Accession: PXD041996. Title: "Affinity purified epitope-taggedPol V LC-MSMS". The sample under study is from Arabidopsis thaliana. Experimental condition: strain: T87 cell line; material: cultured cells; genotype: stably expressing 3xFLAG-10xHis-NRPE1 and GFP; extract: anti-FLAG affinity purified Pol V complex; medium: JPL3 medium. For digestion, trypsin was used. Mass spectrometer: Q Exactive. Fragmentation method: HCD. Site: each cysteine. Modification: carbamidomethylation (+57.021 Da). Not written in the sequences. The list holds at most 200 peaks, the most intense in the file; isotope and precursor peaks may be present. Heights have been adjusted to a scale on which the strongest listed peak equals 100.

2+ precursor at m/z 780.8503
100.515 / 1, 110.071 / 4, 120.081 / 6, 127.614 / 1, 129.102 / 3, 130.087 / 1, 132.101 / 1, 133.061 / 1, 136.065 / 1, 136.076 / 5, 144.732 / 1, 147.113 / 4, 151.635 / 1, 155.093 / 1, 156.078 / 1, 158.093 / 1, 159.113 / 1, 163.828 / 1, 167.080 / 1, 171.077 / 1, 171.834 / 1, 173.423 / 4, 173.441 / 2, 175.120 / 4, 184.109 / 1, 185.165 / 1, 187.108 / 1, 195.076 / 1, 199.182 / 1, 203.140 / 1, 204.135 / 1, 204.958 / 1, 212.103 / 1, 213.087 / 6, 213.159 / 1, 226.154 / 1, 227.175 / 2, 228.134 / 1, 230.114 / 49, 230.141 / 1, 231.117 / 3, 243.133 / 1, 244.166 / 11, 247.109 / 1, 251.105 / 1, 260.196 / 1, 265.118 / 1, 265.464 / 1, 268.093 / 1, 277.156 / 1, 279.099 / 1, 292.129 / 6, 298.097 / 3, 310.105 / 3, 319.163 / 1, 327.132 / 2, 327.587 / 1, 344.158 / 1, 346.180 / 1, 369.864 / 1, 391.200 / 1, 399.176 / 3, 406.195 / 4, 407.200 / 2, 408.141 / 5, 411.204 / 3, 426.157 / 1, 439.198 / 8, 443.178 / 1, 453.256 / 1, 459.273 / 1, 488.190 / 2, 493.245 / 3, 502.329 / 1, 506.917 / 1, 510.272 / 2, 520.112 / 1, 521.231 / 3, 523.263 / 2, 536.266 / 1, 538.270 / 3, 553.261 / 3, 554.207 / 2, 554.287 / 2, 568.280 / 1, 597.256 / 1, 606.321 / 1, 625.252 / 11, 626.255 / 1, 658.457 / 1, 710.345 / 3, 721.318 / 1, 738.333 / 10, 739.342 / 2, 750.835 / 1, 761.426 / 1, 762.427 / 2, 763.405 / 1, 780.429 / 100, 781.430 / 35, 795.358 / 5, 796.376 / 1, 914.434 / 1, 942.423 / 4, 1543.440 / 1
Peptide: HCQQAIGFSSTNPN, almost certain
PTMs: only the fixed ones; Chemical formula: C64H97N21O23S; Explained intensity: 33%; Bonds covered: 9 of 13; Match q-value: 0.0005; Precursor neutral mass: 1559.686 Da; Order not shown by the fragments: H1-C2, Q4-A5, S9-T11
Marked peaks: 133.061 = y_1+ | 230.114 = y_2+ | 344.158 = y_3+ | 298.097 = b_2+ | 426.157 = b_3+ | 625.252 = b_5+ | 738.333 = b_6+ | 795.358 = b_7+ | 942.423 = b_8+ | 212.103 = y_2-H2O+ | 213.087 = y_2-NH3+ | 327.132 = y_3-NH3+ | 408.141 = b_3-H2O+ | 597.256 = a_5+ | 710.345 = a_6+ | 914.434 = a_8+ | 292.129 = internal-GFS | 488.190 = internal-CQQA | 110.071 = Imm-H | 120.081 = Imm-F | 231.117 = y_2+ isotope | 626.255 = b_5+ isotope | 739.342 = b_6+ isotope